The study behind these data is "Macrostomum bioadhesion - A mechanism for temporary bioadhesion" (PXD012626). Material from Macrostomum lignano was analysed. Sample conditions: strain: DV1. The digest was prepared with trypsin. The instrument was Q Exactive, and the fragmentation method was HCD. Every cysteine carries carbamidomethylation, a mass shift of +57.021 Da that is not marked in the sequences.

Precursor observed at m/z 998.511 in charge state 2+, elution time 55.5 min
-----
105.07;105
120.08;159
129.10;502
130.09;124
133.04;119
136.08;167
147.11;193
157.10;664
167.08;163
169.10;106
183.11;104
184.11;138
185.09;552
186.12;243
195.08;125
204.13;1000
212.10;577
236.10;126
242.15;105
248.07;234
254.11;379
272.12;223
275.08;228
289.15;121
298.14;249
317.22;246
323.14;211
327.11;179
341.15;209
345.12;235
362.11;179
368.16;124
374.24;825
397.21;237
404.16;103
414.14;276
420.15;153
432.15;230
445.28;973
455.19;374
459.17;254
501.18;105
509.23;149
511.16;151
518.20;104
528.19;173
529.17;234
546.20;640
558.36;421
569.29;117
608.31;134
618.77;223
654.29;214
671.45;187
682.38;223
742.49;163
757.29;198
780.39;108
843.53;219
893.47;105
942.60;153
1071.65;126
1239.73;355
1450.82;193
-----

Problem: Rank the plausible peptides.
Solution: SPSCNPNPAEVTALIAGLGK
Reliability: 99%
Not ruled out: -

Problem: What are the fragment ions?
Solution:
y1-H2O	129.10
y1-NH3	130.09
immonium C(cam)	133.04
y1	147.11
a2	157.10
b2-H2O	167.08
internal-PA	169.10
internal-NP-CO	184.11
b2	185.09
y2-H2O	186.12
y2	204.13
internal-NP	212.10
internal-IAG	242.15
internal-SC	248.07
b3-H2O	254.11
b3	272.12
internal-CN	275.08
internal-PAE	298.14
y3	317.22
internal-PSC-H2O	327.11
internal-PSC	345.12
internal-SCN	362.11
y4	374.24
internal-PAEV	397.21
a4	404.16
b4-H2O	414.14
b4	432.15
y5	445.28
internal-PSCN	459.17
internal-PNPAE	509.23
a5	518.20
b5-H2O	528.19
b5-NH3	529.17
b5	546.20
y6	558.36
internal-PAEVTA	569.29
internal-PNPAEV	608.31
y7	671.45
y8	742.49
b7	757.29
y9	843.53
y10	942.60
y11	1071.65
y13	1239.73
y15	1450.82